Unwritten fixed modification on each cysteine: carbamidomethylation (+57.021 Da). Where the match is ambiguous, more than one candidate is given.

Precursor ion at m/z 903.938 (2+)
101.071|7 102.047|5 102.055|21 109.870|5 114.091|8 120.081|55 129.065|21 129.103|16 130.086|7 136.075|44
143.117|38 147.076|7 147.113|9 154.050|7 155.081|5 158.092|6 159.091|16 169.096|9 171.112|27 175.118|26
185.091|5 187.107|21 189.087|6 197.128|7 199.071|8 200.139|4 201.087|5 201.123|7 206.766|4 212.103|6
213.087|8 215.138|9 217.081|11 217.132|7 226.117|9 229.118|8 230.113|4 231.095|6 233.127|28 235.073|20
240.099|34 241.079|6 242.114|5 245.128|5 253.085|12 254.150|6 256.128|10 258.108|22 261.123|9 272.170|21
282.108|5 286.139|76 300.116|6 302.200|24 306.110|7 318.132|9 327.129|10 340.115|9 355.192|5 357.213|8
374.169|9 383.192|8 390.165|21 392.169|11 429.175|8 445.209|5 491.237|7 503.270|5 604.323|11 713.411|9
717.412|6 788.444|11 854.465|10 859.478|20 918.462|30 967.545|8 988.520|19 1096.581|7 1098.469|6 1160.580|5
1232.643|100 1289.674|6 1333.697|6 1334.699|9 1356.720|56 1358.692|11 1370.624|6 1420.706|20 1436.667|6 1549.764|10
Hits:
* EQSETPFEAALLVCGR [0.99]
Monoisotopic mass: 1805.8618 Da
Cleavages seen: 11 of 15
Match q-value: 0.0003
Source protein: DRTGG domain-containing protein (PHATRDRAFT_50625, B7GER1)
Protein positions: 388-403
Organism: Phaeodactylum tricornutum
Observed mass: 1805.861 Da
Residues whose order the peaks leave open: E1-Q2, S3-E4, P6-F7, C14-G15
What each peak is:
  101.071 Imm-Q
  102.055 a1
  120.081 Imm-F
  158.092 y1-NH3
  175.118 y1
  230.113 a2
  240.099 b2-H2O
  241.079 b2-NH3
  258.108 b2
  327.129 b3-H2O
  374.169 internal PFE
  392.169 y3
  445.209 internal PFEA
  491.237 y4
  604.323 y5
  717.412 y6
  788.444 y7
  859.478 y8
  988.520 y9
  1232.643 y11
  1333.697 y12
  1334.699 y12 iso1
  1549.764 y14

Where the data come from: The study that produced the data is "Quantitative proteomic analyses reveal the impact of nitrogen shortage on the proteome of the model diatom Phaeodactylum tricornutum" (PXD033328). Source species: Phaeodactylum tricornutum. Experimental condition: strain: Pt1 CCMP2561; material: cells; time: 7 days. Enzyme used for proteolysis: trypsin. The fragmentation method was HCD, and the measurements were made on Q Exactive HF.